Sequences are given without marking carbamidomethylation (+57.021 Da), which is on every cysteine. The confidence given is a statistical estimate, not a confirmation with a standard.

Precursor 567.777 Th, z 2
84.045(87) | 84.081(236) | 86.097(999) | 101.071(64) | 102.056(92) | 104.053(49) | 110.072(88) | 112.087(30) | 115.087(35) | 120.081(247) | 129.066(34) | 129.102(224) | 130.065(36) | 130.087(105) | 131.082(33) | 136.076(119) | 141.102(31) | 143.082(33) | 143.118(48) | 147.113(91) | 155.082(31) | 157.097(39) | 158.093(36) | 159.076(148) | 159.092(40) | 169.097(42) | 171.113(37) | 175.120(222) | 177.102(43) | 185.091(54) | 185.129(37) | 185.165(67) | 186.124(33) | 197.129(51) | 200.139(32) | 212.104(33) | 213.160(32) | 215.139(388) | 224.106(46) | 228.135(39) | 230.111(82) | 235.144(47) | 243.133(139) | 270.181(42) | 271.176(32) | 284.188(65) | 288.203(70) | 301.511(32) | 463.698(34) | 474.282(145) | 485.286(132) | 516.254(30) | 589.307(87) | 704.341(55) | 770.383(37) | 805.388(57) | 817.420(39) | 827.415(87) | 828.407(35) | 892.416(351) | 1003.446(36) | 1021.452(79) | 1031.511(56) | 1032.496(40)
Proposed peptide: IESTDDWLR - very high, 99%
Chemical formula: C49H75N13O18 | Matched intensity: 50% | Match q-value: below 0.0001
Annotation:
ion	m/z
imm E-H2O	84.045
imm L/I	86.097
imm E	102.056
imm R-NH3	112.087
y1-NH3	158.093
imm W	159.092
y1	175.120
a2	215.139
b2	243.133
y2-NH3	271.176
y2	288.203
y3	474.282
y4	589.307
y5	704.341
y6	805.388
y7	892.416
y8-H2O	1003.446
y8	1021.452

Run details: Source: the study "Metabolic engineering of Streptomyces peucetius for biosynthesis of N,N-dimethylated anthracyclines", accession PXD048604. The sample derives from Streptomyces peucetius subsp. caesius. Enzyme used for proteolysis: trypsin. Tandem mass spectra were obtained on Q Exactive HF by means of HCD fragmentation.